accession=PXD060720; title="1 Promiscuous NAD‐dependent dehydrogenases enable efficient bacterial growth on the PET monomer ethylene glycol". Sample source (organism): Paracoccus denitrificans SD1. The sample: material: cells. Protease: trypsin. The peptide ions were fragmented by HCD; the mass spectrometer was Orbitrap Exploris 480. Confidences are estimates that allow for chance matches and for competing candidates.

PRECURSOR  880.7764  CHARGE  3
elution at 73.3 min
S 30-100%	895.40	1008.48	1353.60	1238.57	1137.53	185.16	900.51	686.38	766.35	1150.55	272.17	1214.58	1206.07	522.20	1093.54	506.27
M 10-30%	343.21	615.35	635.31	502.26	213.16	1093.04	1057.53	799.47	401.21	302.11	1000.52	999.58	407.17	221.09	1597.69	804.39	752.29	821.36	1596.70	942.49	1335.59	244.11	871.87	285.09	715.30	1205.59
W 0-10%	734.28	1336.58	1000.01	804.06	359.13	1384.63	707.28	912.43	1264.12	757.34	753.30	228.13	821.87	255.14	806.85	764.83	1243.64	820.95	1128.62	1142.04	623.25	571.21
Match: IVQDADDQDRVEQEVTLALTPER
Confidence: highly likely
Not ruled out: IVQDADDQDRVEQEVTLALTEPR (less likely)
Two adjacent residues could be the other way round.
Formula: C110H182N32O43
Precursor mass error: +1.3 ppm
Share of listed intensity explained: 45%
Cleavages seen: 17 of 22
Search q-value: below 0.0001
Protein: Mammalian cell entry related domain protein (Pden_2692, A1B5I5)
Residues: 340-362
Measured neutral mass: 2639.307 Da
Residues whose order the peaks leave open: Q8-D9, R10-E12, P21-R23
Explained peaks (best match): 401.21 [y3 +PER], 502.26 [y4 +T], 615.35 [y5 +L], 686.38 [y6 +A], 799.47 [y7 +L], 900.51 [y8 +T], 999.58 [y9 +V], 1128.62 [y10 +E], 820.95 [y14 2+], 942.49 [y16 2+ +QD], 1000.01 [y17 2+ +D], 1057.53 [y18 2+ +D], 1093.04 [y19 2+ +A], 1150.55 [y20 2+ +D], 1214.58 [y21 2+ +Q], 1264.12 [y22 2+ +V], 213.16 [b2 +IV], 757.34 [b7], 1384.63 [b12], 1142.04 [y20-NH3 2+], 1205.59 [y21-H2O 2+], 1206.07 [y21-NH3 2+], 1238.57 [b11-NH3], 912.43 [b16-H2O 2+], 185.16 [a2], 228.13 [int. VQ], 1000.52 [y17 2+ iso1], 1093.54 [y19 2+ iso1]
Further peaks fit a co-eluting peptide: YGWDTEIEMEYAPR/2 at m/z 880.38, with 221.09 [b2], 272.17 [y2], 343.21 [y3], 407.17 [b3], 506.27 [y4], 522.20 [b4], 623.25 [b5], 635.31 [y5], 752.29 [b6], 766.35 [y6], 895.40 [y7], 1008.48 [y8], 1137.53 [y9], 1353.60 [y11], 1596.70 [y13]